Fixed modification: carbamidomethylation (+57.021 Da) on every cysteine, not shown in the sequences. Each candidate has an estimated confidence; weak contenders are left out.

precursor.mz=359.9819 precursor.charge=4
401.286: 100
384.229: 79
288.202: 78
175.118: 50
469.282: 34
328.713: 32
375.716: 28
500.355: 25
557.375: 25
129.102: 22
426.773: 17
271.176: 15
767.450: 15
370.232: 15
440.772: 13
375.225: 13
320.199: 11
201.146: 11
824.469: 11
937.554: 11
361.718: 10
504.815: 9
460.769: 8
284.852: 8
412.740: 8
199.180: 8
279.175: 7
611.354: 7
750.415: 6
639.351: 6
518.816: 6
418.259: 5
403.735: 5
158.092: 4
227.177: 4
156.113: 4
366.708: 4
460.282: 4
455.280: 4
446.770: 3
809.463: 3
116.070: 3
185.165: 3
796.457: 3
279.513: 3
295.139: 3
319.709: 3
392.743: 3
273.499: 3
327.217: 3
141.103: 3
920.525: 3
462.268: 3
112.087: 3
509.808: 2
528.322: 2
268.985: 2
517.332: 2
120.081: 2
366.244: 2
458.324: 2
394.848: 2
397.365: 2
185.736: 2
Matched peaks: y1 (175.118) | y2 (288.202) | y3 (401.286) | y3(2+) (201.146) | y4 (500.355) | y5 (557.375) | b6(2+) (320.199) | b7 (767.450) | b7(2+) (384.229) | b8(2+) (440.772) | b9 (937.554) | b9(2+) (469.282) | b10(2+) (518.816) | y1-NH3 (158.092) | y2-NH3 (271.176) | y6-NH3(2+) (327.217) | b3-H2O(2+) (141.103) | b7-H2O(2+) (375.225) | b7-NH3(2+) (375.716) | b9-NH3 (920.525) | b9-NH3(2+) (460.769) | b10-H2O(2+) (509.808) | IL-CO internal (199.180) | IL internal (227.177) | imm. R-NH3 (112.087)
Leading candidate: KGLRPSQIGVILR
Confidence: 99%
Mods: none | Molecular formula: C64H117N21O16 | Precursor mass error: -0.2 ppm | Matched intensity: 70% | Bond coverage: 7 of 12 | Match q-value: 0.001 | Order taken from the database: K1-S6

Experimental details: The protease here was trypsin. Spectrometer: LTQ Orbitrap Velos.